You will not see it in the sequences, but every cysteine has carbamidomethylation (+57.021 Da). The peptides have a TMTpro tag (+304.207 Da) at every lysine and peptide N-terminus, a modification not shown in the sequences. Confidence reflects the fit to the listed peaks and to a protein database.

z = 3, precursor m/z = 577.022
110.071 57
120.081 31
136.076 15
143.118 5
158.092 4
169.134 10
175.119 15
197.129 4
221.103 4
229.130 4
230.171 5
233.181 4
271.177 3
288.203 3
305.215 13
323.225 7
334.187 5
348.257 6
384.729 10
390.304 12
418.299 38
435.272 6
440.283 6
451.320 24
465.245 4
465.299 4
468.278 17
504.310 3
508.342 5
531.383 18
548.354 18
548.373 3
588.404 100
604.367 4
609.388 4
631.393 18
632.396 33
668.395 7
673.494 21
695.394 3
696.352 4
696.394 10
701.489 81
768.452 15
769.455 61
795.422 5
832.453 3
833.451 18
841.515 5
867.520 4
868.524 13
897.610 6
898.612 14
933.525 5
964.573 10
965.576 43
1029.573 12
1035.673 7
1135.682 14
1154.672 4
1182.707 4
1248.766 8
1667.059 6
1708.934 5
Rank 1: LIGLPVHM(+15.99)LFLR (99%)
Formula: C76[13C]7H138N18[15N]2O17S
Backbone bonds with an ion: 10 of 11
Precursor neutral mass: 1728.044 Da
Identified fragments: 175.119 -> y1, 288.203 -> y2, 435.272 -> y3, 548.354 -> y4, 695.394 -> y5, 832.453 -> y6, 418.299 -> b1, 531.383 -> b2, 588.404 -> b3, 701.489 -> b4, 897.610 -> b6, 158.092 -> y1-NH3, 271.177 -> y2-NH3, 631.393 -> y5-CH4SO, 768.452 -> y6-CH4SO, 867.520 -> y7-CH4SO, 964.573 -> y8-CH4SO, 390.304 -> a1, 673.494 -> a4, 169.134 -> internal PV-CO, 197.129 -> internal PV, 334.187 -> internal PVH, 110.071 -> Imm-H, 120.081 -> Imm-F, 305.215 -> whole tag

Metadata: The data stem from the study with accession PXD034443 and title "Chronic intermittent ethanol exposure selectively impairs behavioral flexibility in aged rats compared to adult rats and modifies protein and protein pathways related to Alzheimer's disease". The sample material stems from Rattus norvegicus. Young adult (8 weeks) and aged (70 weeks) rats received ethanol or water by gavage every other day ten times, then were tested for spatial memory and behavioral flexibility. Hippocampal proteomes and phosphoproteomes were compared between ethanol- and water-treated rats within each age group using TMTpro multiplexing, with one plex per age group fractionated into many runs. Sample conditions: material: hippocampus; time: aged (70 weeks old at start); tmt mix: ethanol gavage and water gavage rats; fraction: 8. Digestion protease: trypsin. Instrument = Q Exactive HF.